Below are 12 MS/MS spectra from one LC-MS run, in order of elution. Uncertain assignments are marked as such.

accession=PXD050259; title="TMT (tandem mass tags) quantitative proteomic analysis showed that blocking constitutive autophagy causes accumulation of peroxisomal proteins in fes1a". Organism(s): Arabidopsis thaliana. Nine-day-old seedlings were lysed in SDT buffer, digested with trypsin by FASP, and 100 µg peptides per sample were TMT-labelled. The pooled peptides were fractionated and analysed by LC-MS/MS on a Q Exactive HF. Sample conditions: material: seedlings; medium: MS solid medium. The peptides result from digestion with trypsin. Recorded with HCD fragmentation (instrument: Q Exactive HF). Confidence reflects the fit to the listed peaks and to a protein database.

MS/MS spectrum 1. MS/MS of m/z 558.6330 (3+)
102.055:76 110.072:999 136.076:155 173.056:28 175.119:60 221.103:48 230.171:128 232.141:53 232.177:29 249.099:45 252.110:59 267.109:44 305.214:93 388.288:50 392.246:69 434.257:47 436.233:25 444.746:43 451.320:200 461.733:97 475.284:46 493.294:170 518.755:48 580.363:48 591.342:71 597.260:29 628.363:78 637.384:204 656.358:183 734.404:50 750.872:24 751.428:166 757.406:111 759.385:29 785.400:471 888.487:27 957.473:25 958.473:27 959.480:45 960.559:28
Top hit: [TMTpro]-STYEHNGEK[TMTpro] isolated at M+1
ID confidence: 99%
Calculated monoisotopic mass: 1671.8713 Da
Precursor neutral mass: 1672.877 Da (M+1 peak)
Labelled peaks: 451.320 -> y1+ | 580.363 -> y2+ | 637.384 -> y3+ | 751.428 -> y4+ | 888.487 -> y5+ | 444.746 -> y5++ | 392.246 -> b1+ | 493.294 -> b2+ | 656.358 -> b3+ | 785.400 -> b4+ | 461.733 -> b5++ | 518.755 -> b6++ | 734.404 -> y4-NH3+ | 436.233 -> y5-NH3++ | 475.284 -> b2-H2O+ | 628.363 -> a3+ | 757.406 -> a4+ | 249.099 -> EH-H2O internal | 252.110 -> HN internal | 267.109 -> EH internal | 102.055 -> immonium E | 110.072 -> immonium H | 136.076 -> immonium Y | 305.214 -> intact tag

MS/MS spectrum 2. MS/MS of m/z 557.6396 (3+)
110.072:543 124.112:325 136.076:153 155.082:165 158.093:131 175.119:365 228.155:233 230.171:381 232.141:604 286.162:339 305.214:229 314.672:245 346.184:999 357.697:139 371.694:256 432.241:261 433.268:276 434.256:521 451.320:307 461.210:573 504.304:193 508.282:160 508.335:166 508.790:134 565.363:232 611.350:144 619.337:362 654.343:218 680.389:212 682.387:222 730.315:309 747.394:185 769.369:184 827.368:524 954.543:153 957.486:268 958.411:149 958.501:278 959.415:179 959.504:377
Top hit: [TMTpro]-QADQATAN[Deamidated]GGK[TMTpro] isolated at M+1
ID confidence: 75%
Alternatives: other (25%)
Precursor neutral mass: 1669.897 Da (M+1 peak)
Labelled peaks: 451.320 -> y1+ | 508.335 -> y2+ | 565.363 -> y3+ | 680.389 -> y4+ | 433.268 -> b1+ | 504.304 -> b2+ | 619.337 -> b3+ | 747.394 -> b4+ | 305.214 -> intact tag

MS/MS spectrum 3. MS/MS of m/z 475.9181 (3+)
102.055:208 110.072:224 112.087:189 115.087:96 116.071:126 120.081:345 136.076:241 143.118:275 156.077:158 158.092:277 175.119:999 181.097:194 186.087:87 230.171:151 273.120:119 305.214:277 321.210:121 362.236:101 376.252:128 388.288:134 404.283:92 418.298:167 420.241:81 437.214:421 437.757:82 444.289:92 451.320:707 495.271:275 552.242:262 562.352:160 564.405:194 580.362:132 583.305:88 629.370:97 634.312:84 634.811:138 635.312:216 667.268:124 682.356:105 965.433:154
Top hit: [TMTpro]-RANLN[Deamidated]DFDR
ID confidence: 99%
Calculated monoisotopic mass: 1424.7333 Da
Precursor neutral mass: 1424.732 Da
Labelled peaks: 175.119 -> y1+ | 437.214 -> y3+ | 552.242 -> y4+ | 667.268 -> y5+ | 965.433 -> y8+ | 437.757 -> b5++ | 495.271 -> b6++ | 158.092 -> y1-NH3+ | 273.120 -> y2-NH3+ | 629.370 -> b3-NH3+ | 112.087 -> immonium R-NH3 | 120.081 -> immonium F | 305.214 -> intact tag

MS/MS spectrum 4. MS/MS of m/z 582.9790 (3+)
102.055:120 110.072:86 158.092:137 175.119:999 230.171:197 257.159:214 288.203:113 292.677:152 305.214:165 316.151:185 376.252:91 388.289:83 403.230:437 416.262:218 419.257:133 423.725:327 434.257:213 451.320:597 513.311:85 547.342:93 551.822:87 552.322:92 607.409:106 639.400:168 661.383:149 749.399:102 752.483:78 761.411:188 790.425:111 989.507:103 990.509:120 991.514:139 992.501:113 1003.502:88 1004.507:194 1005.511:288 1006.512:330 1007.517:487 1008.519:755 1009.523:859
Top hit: [TMTpro]-ELNEM[Oxidation]SDGVK[TMTpro] isolated at M+1
ID confidence: 80%
Alternatives: other (20%)
Precursor neutral mass: 1745.915 Da (M+1 peak)
Labelled peaks: 451.320 -> y1+ | 607.409 -> y3+ | 434.257 -> b1+ | 547.342 -> b2+ | 661.383 -> b3+ | 790.425 -> b4+ | 102.055 -> immonium E | 305.214 -> intact tag

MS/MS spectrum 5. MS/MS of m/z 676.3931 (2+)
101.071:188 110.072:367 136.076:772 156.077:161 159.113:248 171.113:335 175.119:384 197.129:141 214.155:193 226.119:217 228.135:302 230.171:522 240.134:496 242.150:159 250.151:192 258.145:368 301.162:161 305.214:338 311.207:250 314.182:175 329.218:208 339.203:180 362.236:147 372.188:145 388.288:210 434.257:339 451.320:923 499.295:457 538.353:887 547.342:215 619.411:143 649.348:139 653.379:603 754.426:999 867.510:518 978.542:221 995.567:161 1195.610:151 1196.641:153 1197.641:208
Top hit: IGSVQLTDSK[TMTpro]
ID confidence: 99%
Calculated monoisotopic mass: 1350.7679 Da
Precursor neutral mass: 1350.772 Da
Labelled peaks: 451.320 -> y1+ | 538.353 -> y2+ | 653.379 -> y3+ | 754.426 -> y4+ | 867.510 -> y5+ | 434.257 -> y5++ | 995.567 -> y6+ | 171.113 -> b2+ | 258.145 -> b3+ | 978.542 -> y6-NH3+ | 240.134 -> b3-H2O+ | 339.203 -> b4-H2O+ | 214.155 -> QL-CO internal | 228.135 -> VQ internal | 242.150 -> QL internal | 372.188 -> GSVQ internal | 101.071 -> immonium Q | 305.214 -> intact tag

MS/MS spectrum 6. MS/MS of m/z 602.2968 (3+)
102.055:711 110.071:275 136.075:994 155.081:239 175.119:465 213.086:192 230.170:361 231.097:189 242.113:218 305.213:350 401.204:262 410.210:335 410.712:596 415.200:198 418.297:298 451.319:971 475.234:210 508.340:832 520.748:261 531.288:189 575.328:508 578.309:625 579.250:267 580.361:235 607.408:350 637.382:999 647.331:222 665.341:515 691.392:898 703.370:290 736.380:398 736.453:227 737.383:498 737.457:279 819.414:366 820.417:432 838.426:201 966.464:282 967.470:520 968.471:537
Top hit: [TMTpro]-ITGDYSC[Carbamidomethyl]TAEVQR isolated at M+1
ID confidence: 65%
Alternatives: other (35%)
Precursor neutral mass: 1803.869 Da (M+1 peak)
Labelled peaks: 175.119 -> y1+ | 531.288 -> y4+ | 703.370 -> y6+ | 418.297 -> b1+ | 691.392 -> b4+ | 102.055 -> immonium E | 136.075 -> immonium Y | 305.213 -> intact tag

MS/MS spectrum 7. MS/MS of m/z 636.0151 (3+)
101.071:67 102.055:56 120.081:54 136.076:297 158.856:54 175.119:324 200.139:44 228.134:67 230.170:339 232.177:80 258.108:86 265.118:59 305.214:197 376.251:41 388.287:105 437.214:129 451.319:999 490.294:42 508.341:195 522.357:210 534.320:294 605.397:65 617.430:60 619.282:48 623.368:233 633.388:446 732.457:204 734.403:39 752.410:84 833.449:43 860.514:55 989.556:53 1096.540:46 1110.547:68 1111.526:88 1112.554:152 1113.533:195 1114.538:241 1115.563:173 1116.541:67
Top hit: [TMTpro]-TQVVQEYEN[Deamidated]GK[TMTpro] isolated at M+2
ID confidence: 90%
Calculated monoisotopic mass: 1903.0184 Da
Protein match: Multiprotein-bridging factor 1c (MBF1C, Q9LV58)
Position in protein: 113-123
Precursor neutral mass: 1905.023 Da (M+2 peak)
Labelled peaks: 451.319 -> y1+ | 508.341 -> y2+ | 623.368 -> y3+ | 752.410 -> y4+ | 534.320 -> b2+ | 633.388 -> b3+ | 732.457 -> b4+ | 860.514 -> b5+ | 989.556 -> b6+ | 734.403 -> y4-H2O+ | 605.397 -> a3+ | 200.139 -> QV-CO internal | 228.134 -> QV internal | 258.108 -> QE internal | 101.071 -> immonium Q | 102.055 -> immonium E | 136.076 -> immonium Y | 305.214 -> intact tag

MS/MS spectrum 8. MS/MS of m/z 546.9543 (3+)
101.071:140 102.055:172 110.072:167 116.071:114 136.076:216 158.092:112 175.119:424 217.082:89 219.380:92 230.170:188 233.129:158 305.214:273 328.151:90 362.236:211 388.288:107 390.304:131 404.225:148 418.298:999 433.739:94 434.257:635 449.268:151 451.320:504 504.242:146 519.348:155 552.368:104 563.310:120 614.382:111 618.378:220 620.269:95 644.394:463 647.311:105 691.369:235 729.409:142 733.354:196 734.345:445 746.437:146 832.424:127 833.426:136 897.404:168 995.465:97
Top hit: [TMTpro]-LPEPYSNESAAR isolated at M+1
ID confidence: 99%
Calculated monoisotopic mass: 1636.8381 Da
Protein match: Cytochrome c1 2, heme protein, mitochondrial (CYC1-2, Q9FKS5)
Position in protein: 157-168
Precursor neutral mass: 1637.841 Da (M+1 peak)
Labelled peaks: 175.119 -> y1+ | 404.225 -> y4+ | 647.311 -> y6+ | 734.345 -> y7+ | 897.404 -> y8+ | 418.298 -> b1+ | 644.394 -> b3+ | 158.092 -> y1-NH3+ | 390.304 -> a1+ | 102.055 -> immonium E | 136.076 -> immonium Y | 305.214 -> intact tag

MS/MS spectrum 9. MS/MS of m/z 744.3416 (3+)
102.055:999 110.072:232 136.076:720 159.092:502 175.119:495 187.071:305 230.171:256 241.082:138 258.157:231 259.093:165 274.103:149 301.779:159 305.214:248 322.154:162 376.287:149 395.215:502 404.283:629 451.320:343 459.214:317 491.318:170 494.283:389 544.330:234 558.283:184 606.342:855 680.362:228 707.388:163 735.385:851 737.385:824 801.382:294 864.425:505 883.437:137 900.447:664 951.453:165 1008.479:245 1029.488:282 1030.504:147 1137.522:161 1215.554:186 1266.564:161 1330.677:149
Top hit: [TMTpro]-VSDEESGEEYGWVHM[Oxidation]R isolated at M+1
ID confidence: 99%
Calculated monoisotopic mass: 2228.9969 Da
Precursor neutral mass: 2230.003 Da (M+1 peak)
Labelled peaks: 175.119 -> y1+ | 322.154 -> y2+ | 459.214 -> y3+ | 558.283 -> y4+ | 801.382 -> y6+ | 404.283 -> b1+ | 491.318 -> b2+ | 606.342 -> b3+ | 735.385 -> b4+ | 864.425 -> b5+ | 951.453 -> b6+ | 1008.479 -> b7+ | 1137.522 -> b8+ | 1266.564 -> b9+ | 258.157 -> y2-CH4SO+ | 395.215 -> y3-CH4SO+ | 494.283 -> y4-CH4SO+ | 680.362 -> y5-CH4SO+ | 737.385 -> y6-CH4SO+ | 900.447 -> y7-CH4SO+ | 1029.488 -> y8-CH4SO+ | 1215.554 -> y10-CH4SO+ | 376.287 -> a1+ | 707.388 -> a4+ | 187.071 -> GE internal | 241.082 -> EE-H2O internal | 259.093 -> EE internal | 274.103 -> ESG internal | 102.055 -> immonium E | 110.072 -> immonium H | 136.076 -> immonium Y | 159.092 -> immonium W | 305.214 -> intact tag

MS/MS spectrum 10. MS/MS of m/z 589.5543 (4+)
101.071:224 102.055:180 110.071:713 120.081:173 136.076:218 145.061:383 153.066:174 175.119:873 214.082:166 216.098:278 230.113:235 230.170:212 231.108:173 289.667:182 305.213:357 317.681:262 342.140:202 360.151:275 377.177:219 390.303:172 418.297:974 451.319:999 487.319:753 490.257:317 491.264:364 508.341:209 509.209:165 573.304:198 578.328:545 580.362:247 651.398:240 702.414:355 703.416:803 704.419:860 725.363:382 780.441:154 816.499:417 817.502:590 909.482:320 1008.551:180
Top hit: [TMTpro]-IC[Carbamidomethyl]M[Oxidation]LGDAQHVEEAEK[TMTpro] isolated at M+1
ID confidence: 95%
Calculated monoisotopic mass: 2353.1903 Da
Precursor neutral mass: 2354.188 Da (M+1 peak)
Labelled peaks: 451.319 -> y1+ | 580.362 -> y2+ | 651.398 -> y3+ | 780.441 -> y4+ | 909.482 -> y5+ | 1008.551 -> y6+ | 573.304 -> y7++ | 418.297 -> b1+ | 578.328 -> b2+ | 725.363 -> b3+ | 390.303 -> a1+ | 101.071 -> immonium Q | 102.055 -> immonium E | 110.071 -> immonium H | 305.213 -> intact tag

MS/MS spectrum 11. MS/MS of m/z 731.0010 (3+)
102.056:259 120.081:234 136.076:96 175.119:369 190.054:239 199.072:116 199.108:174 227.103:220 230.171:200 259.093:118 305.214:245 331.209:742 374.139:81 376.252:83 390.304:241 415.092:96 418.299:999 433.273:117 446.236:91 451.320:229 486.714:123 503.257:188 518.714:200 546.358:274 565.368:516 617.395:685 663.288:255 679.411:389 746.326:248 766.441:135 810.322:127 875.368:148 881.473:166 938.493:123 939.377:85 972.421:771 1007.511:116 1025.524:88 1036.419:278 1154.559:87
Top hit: [TMTpro]-IFNSDGSEPEM[Oxidation]C[Carbamidomethyl]GN[Deamidated]GVR isolated at M+1
ID confidence: 90%
Calculated monoisotopic mass: 2188.9690 Da
Precursor neutral mass: 2189.981 Da (M+1 peak)
Labelled peaks: 175.119 -> y1+ | 331.209 -> y3+ | 446.236 -> y4+ | 503.257 -> y5+ | 663.288 -> y6+ | 810.322 -> y7+ | 1036.419 -> y9+ | 518.714 -> y9++ | 418.299 -> b1+ | 565.368 -> b2+ | 679.411 -> b3+ | 766.441 -> b4+ | 881.473 -> b5+ | 938.493 -> b6+ | 1025.524 -> b7+ | 1154.559 -> b8+ | 746.326 -> y7-CH4SO+ | 875.368 -> y8-CH4SO+ | 972.421 -> y9-CH4SO+ | 486.714 -> y9-CH4SO++ | 1007.511 -> b7-H2O+ | 390.304 -> a1+ | 199.108 -> EP-CO internal | 227.103 -> EP internal | 374.139 -> PEM[Oxidation] internal | 102.056 -> immonium E | 120.081 -> immonium F | 305.214 -> intact tag

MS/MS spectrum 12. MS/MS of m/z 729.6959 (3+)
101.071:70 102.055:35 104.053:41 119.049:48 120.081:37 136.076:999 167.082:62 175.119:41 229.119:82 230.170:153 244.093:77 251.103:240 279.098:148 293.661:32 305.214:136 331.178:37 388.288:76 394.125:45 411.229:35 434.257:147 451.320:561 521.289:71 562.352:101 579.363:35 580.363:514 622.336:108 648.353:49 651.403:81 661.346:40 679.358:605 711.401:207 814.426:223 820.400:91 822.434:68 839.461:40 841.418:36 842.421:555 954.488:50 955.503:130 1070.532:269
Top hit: [TMTpro]-ESTGYIDYDQMEK[TMTpro]
ID confidence: 99%
Calculated monoisotopic mass: 2186.0698 Da
Precursor neutral mass: 2186.066 Da
Labelled peaks: 451.320 -> y1+ | 580.363 -> y2+ | 711.401 -> y3+ | 839.461 -> y4+ | 954.488 -> y5+ | 434.257 -> b1+ | 521.289 -> b2+ | 622.336 -> b3+ | 679.358 -> b4+ | 842.421 -> b5+ | 955.503 -> b6+ | 1070.532 -> b7+ | 562.352 -> y2-H2O+ | 822.434 -> y4-NH3+ | 411.229 -> y4-H2O++ | 661.346 -> b4-H2O+ | 814.426 -> a5+ | 229.119 -> ID internal | 244.093 -> DQ internal | 251.103 -> DY-CO internal | 279.098 -> DY internal | 394.125 -> DYD internal | 101.071 -> immonium Q | 102.055 -> immonium E | 104.053 -> immonium M | 136.076 -> immonium Y | 305.214 -> intact tag